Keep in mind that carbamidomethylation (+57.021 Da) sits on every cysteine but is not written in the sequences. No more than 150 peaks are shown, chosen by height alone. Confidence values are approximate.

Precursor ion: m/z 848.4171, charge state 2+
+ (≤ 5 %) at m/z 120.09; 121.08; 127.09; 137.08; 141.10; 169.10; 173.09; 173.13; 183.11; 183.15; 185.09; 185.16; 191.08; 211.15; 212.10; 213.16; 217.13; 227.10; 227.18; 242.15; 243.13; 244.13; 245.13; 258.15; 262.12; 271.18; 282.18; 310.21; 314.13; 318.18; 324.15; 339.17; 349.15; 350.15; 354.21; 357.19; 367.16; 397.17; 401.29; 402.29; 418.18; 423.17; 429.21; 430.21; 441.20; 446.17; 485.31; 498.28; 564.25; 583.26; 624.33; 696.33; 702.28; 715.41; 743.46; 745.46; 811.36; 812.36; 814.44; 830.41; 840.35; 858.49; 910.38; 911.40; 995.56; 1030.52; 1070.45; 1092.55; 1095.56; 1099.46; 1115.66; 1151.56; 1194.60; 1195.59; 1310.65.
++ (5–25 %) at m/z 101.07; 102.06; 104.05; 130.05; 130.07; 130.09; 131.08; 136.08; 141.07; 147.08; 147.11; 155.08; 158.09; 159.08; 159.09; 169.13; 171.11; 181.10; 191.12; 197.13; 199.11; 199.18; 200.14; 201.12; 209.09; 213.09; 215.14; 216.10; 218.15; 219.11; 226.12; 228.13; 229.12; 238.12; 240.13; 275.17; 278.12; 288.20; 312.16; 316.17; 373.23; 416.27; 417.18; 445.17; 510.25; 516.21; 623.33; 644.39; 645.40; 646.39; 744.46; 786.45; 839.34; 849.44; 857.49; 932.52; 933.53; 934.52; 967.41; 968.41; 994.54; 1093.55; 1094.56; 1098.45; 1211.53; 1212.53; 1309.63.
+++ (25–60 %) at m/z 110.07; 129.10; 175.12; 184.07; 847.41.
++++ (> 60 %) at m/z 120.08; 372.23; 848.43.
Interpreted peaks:
101.07	Q immonium
104.05	M immonium
110.07	H immonium
120.08	F immonium
121.08	F immonium isotope
129.10	y1-H2O
130.09	y1-NH3
147.11	y1
155.08	a2
159.09	W immonium
200.14	y2-H2O
201.12	y2-NH3
218.15	y2
226.12	internal PGA
258.15	y3-NH3
275.17	y3
354.21	y4-H2O
372.23	y4
373.23	y4 isotope
397.17	internal HAGM
417.18	a4
418.18	a4 isotope
445.17	b4
446.17	b4 isotope
485.31	y5
516.21	b5
702.28	b6
786.45	y8
811.36	a7
812.36	a7 isotope
839.34	b7
840.35	b7 isotope
857.49	y9
858.49	y9 isotope
910.38	b8
967.41	b9
968.41	b9 isotope
994.54	y10
1070.45	a10
1098.45	b10
1099.46	b10 isotope
1211.53	b11
1212.53	b11 isotope
Putative peptide: (pyro)-QADFAWHAGMLLPGAK (confident)
Chemical formula: C79H114N20O20S | Theoretical neutral mass: 1694.8239 Da | Precursor error: -2.5 ppm | Share of listed intensity explained: 40% | Bonds covered: 12 of 15 | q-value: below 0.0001 | From protein: L-ornithine N(5)-monooxygenase (NCU07117, V5IKK3) | Location: 97-112 | Residues whose order the peaks leave open: Q1-F4

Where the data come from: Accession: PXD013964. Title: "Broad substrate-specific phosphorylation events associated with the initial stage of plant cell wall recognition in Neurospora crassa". The sample originates from Neurospora crassa. The sample: strain: FGSC 2489; genotype: wild type; medium: Vogel's salts, pre-grown on 2% sucrose; treatment: D-xylose; dose: 2 mM; time: 2 minute. Proteins were proteolysed with trypsin. For these measurements the instrument was Q Exactive.